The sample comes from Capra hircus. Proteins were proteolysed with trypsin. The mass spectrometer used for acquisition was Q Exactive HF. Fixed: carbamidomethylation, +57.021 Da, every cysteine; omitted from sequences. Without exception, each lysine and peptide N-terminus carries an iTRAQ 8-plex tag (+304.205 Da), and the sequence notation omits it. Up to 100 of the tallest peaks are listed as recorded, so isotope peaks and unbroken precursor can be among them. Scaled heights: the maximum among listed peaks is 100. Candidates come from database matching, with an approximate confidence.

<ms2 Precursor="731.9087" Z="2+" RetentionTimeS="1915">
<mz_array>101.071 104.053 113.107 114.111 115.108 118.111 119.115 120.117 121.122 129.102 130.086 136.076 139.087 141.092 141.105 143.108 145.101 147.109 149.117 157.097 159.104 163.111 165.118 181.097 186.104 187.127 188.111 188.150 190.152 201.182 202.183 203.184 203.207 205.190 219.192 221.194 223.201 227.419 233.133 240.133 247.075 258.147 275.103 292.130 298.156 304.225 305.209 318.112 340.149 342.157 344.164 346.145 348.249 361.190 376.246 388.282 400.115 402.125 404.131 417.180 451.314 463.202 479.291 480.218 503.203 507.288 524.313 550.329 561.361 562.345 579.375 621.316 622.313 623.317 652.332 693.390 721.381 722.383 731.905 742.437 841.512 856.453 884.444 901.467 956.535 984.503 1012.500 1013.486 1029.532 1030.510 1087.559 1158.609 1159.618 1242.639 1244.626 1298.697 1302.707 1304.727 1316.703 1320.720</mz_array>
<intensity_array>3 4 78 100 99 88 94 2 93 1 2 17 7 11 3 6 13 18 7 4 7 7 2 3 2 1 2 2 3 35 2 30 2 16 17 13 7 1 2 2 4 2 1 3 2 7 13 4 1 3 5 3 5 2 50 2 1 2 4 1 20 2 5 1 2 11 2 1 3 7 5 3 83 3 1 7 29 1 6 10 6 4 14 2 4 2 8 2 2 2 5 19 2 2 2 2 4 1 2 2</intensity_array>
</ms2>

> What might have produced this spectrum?
1. AMDVYQK - high, 99%

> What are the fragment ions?
451.31,y1
579.38,y2
742.44,y3
841.51,y4
956.54,y5
1087.56,y6
376.25,b1
507.29,b2
622.31,b3
721.38,b4
884.44,b5
1012.50,b6
561.36,y2-H2O
562.35,y2-NH3
348.25,a1
479.29,a2
693.39,a4
856.45,a5
984.50,a6
731.91,precursor(2+)
247.08,int(MD)
292.13,int(YQ)
101.07,imm. Q
104.05,imm. M
136.08,imm. Y
305.21,cleaved tag
113.11,reporter
114.11,reporter
115.11,reporter
118.11,reporter
119.12,reporter
120.12,reporter
121.12,reporter
623.32,b3 isotope
722.38,b4 isotope